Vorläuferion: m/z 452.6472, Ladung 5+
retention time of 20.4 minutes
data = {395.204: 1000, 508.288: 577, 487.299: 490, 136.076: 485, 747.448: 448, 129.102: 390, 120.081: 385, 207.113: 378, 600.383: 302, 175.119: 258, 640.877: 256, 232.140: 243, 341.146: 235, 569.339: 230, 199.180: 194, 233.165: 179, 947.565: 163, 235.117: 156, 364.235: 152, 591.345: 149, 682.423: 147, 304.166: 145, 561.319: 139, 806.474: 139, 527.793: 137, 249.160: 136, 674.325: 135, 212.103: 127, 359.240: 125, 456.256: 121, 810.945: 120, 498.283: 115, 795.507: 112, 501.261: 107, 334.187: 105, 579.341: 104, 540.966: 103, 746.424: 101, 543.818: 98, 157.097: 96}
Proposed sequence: LIHLNKIDPHVPNEMLYGR [0.99]
Calculated monoisotopic mass: 2258.1994 Da
Cleavages seen: 10 of 18
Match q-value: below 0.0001
Taxon: Mus musculus
Measured neutral mass: 2258.200 Da
Ions assigned: 175.119 y1; 232.140 y2; 395.204 y3; 508.288 y4; 364.235 b3; 947.565 b8; 591.345 b10(2+); 640.877 b11(2+); 746.424 b13(2+); 810.945 b14(2+); 540.966 b14(3+); 199.180 a2; 212.103 internal PN; 235.117 internal PH; 334.187 internal PHV; 341.146 internal PNE; 674.325 internal PHVPNE; 136.076 imm Y

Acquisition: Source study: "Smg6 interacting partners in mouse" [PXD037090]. The sample analysed here came from Mus musculus. Sample details: material: chromatoid body from testis; genotype: control (Smg6 floxed, Ngn3-Cre negative); extract: DDX4 immunoprecipitation (chromatoid body isolation). The peptides come from proteins digested with trypsin. Peptides were fragmented with HCD and the spectra were recorded on LTQ Orbitrap Elite.